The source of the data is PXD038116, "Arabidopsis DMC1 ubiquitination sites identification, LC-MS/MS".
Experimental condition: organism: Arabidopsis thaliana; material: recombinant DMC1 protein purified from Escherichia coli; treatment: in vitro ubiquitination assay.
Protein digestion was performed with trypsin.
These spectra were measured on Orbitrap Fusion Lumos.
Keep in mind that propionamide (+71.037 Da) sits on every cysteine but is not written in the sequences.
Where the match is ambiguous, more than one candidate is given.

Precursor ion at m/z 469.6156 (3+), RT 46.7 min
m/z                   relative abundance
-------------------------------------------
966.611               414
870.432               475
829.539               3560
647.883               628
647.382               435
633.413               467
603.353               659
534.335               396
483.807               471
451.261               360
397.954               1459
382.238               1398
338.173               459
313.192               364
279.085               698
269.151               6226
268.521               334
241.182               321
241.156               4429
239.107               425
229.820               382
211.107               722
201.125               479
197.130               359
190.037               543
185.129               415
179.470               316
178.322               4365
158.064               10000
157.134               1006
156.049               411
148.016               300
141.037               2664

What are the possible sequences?
LAQQHPVVVLFR
Estimated confidence: high
Also possible: n/a

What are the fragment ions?
829.539 is y7, 157.134 is a2, 603.353 is y10-NH3(2+), 647.883 is y11(2+) isotope, 483.807 is y8(2+), 633.413 is y5, 647.382 is y11(2+), 185.129 is b2, 966.611 is y8, 534.335 is y4, 313.192 is b3

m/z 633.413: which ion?
The peak at m/z 633.413 is y5: the last 5 residues (VVLFR), charge 1+.